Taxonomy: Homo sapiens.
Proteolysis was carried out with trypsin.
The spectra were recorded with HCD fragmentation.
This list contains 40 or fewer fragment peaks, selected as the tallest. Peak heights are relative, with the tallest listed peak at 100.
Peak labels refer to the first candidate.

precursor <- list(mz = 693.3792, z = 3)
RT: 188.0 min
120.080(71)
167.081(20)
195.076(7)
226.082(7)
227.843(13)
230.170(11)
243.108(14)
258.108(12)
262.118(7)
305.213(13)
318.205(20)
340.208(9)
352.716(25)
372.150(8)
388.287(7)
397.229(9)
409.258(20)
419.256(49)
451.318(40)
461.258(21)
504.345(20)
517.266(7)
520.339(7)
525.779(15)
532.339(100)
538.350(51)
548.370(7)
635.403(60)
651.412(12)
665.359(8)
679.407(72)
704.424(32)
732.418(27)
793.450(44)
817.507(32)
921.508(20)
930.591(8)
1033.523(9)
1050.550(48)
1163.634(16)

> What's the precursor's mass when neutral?
2077.116 Da = 3 × (m/z − 1.00728).

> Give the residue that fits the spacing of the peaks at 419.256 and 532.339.
Observed difference: 113.083. Matching residue: leucine or isoleucine (L/I). Residue mass: 113.084.

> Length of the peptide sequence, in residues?
The peptide has 12 residues.

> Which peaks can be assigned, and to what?
451.32 [y1 +K(+304.21)], 538.35 [y2 +S], 635.40 [y3 +P], 318.21 [y3 2+], 419.26 [b1 +(+304.21)-N], 532.34 [b2 +L], 679.41 [b3 +F], 793.45 [b4 +N], 921.51 [b5 +Q], 1050.55 [b6 +E], 1163.63 [b7 +L], 520.34 [y2-H2O], 704.42 [y4-H3PO4], 352.72 [y4-H3PO4 2+], 817.51 [y5-H3PO4], 409.26 [y5-H3PO4 2+], 930.59 [y6-H3PO4], 1033.52 [b6-NH3], 504.35 [a2], 651.41 [a3], 243.11 [internal NQ], 258.11 [internal QE], 262.12 [internal FN], 372.15 [internal NQE], 120.08 [imm(F)], 305.21 [whole tag]

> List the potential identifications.
(+304.21)-NLFNQELLS(+79.97)PSK(+304.21)
ID confidence: confident, 99%